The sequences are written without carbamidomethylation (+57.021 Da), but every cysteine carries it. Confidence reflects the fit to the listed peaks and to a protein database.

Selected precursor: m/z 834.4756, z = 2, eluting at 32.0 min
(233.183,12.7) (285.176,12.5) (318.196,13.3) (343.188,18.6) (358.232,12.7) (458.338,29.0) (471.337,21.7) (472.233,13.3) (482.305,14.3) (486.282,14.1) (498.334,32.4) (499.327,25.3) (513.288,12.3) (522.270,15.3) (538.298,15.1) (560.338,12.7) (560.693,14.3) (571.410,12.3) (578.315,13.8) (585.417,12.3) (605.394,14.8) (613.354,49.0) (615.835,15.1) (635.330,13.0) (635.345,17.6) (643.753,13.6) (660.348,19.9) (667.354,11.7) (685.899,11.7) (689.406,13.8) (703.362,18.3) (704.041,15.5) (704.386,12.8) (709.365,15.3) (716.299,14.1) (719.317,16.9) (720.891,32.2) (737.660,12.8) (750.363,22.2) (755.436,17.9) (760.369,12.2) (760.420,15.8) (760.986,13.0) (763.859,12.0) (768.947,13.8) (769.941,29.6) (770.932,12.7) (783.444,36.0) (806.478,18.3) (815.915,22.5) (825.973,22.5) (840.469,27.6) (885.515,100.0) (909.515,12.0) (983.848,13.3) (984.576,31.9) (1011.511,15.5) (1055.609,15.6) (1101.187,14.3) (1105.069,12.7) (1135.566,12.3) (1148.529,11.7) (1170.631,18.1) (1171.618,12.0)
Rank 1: GKVNVDAVGGEALGRLL
Certainty: near certain, 99%
Modifications: none | Chemical formula: C72H126N22O23 | Mass error: +0.0 ppm | Matched intensity: 35% | Cleavages seen: 8 of 16 | Source protein: Hemoglobin subunit delta (HBD, P02042) | Location: 17-33 | Organism: Homo sapiens | Residues the ladder does not order: G1-N4, G10-A12, L13-L16
Assigned peaks:
571.41  y5
613.35  b6
635.35  y13 2+
667.35  b7-NH3
703.36  b15-H2O 2+
755.44  a8
760.42  b16-NH3 2+
768.95  b16 2+
783.44  b8
825.97  p-NH3 2+
840.47  b9
885.52  y9
984.58  y10
1055.61  y11
1170.63  y12
1171.62  y12 M+1

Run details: Sample: Homo sapiens. Experimental condition: material: neural retina; clinical group: healthy (no visual impairment). Protease used: chymotrypsin. The spectra were recorded on timsTOF Pro 2.